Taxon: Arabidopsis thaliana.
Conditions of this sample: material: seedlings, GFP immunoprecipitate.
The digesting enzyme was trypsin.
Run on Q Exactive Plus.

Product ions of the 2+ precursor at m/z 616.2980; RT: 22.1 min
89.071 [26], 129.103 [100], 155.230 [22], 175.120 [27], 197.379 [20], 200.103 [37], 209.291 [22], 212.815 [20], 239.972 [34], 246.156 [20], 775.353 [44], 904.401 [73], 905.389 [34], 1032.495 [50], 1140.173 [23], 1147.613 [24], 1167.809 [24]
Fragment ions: y1 +R at 175.120, y2 +A at 246.156, y7 at 775.353, y8 +E at 904.401, y9 +K at 1032.495, b2 +AQ at 200.103
Top hit: AQKEAEEAEAR, probability 99%
Monoisotopic mass: 1230.5840 Da
Error: -2.1 ppm
Share of listed intensity explained: 42%
Cleavages seen: 5 of 10
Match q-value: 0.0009
Precursor neutral mass: 1230.581 Da
Residues the ladder does not order: A1-Q2, A5-E9